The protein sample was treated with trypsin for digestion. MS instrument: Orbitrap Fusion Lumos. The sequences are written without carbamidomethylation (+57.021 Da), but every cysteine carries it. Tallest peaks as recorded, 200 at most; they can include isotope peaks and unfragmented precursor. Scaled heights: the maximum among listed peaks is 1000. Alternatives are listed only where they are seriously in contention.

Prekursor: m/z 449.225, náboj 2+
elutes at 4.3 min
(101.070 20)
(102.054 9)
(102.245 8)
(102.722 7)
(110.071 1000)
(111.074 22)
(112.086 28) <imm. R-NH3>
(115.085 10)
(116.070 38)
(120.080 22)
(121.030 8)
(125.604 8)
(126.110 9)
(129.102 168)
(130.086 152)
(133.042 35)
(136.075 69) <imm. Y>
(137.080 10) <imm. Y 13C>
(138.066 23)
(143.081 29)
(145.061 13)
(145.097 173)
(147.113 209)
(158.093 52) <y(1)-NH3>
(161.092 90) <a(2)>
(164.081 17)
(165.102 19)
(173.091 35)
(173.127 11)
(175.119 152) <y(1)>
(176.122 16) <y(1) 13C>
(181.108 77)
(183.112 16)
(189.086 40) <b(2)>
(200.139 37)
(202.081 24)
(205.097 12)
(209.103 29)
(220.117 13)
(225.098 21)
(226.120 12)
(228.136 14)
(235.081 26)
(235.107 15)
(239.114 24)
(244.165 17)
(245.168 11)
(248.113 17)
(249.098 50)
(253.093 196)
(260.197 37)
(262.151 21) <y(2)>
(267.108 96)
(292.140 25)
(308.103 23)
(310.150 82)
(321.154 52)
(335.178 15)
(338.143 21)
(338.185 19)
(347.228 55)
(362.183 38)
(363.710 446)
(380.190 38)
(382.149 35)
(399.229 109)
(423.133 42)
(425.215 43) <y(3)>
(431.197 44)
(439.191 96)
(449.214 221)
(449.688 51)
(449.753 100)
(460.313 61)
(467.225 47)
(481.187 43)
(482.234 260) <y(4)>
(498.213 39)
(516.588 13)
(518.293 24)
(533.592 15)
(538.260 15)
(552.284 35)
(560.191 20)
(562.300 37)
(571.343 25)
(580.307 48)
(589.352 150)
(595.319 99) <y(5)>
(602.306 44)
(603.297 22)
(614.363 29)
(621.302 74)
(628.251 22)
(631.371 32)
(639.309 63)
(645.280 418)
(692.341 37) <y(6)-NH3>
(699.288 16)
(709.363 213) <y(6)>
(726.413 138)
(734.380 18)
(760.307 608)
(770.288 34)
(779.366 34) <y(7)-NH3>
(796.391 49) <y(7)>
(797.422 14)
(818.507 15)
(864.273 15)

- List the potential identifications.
  TSNLGYSR
Assignment confidence: 99%

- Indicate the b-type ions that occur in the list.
  b2.

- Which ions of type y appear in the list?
  y1, y2, y3, y4, y5, y6 and y7.